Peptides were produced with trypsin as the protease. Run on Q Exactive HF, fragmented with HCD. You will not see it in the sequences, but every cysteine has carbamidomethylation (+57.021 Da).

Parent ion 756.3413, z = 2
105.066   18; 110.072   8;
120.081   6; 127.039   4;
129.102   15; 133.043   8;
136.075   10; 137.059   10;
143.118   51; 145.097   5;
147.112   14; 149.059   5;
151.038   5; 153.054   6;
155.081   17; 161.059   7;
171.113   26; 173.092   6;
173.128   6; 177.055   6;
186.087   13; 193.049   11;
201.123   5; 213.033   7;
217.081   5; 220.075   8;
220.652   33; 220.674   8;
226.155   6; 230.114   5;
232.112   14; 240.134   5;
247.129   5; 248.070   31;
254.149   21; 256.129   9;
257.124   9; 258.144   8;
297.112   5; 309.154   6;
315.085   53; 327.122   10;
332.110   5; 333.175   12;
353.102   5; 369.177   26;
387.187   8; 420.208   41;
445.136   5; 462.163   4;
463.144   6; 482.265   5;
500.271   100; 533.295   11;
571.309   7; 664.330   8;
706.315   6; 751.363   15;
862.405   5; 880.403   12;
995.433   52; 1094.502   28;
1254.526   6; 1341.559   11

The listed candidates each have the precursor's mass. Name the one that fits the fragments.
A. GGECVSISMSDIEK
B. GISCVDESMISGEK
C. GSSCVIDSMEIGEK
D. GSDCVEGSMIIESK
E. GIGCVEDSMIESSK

Choose B, GISCVDESMISGEK.

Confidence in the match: very strong
Fragment annotation: 129.102 y1-H2O, 133.043 C(cam) immonium, 143.118 a2, 147.112 y1, 171.113 b2, 240.134 b3-H2O, 258.144 b3, 332.110 internal DES, 333.175 y3, 387.187 internal ISGE, 420.208 y4, 462.163 internal SCVD, 533.295 y5, 664.330 y6, 751.363 y7, 880.403 y8, 995.433 y9, 1094.502 y10, 1254.526 y11, 1341.559 y12